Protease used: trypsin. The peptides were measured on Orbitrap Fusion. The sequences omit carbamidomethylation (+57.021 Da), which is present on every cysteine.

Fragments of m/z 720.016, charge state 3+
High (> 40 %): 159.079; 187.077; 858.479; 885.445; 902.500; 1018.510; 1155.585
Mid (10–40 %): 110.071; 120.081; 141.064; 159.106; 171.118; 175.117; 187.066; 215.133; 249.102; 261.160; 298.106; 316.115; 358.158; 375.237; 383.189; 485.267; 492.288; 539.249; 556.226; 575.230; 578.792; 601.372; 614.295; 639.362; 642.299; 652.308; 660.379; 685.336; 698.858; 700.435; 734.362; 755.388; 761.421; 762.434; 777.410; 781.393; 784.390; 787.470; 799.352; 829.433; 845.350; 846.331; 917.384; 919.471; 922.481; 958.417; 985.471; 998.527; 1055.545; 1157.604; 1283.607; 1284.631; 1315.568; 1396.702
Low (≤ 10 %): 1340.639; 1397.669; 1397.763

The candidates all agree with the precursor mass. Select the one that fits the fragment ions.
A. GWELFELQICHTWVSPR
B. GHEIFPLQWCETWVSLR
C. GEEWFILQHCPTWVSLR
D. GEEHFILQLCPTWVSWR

C fits best. Series b and y, matched ions: 5 for A, 5 for B, 11 for C and 3 for D.

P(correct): 99%
Annotation: 175.12 y1, 375.24 y3, 660.38 y5, 761.42 y6, 858.48 y7, 1018.51 y8, 1155.59 y9, 1283.61 y10, 1396.70 y11, 698.86 y11(2+), 316.12 b3, 298.11 b3-H2O, 985.47 b8-H2O, 159.08 a2, 492.29 internal ILQH, 110.07 imm(H), 120.08 imm(F)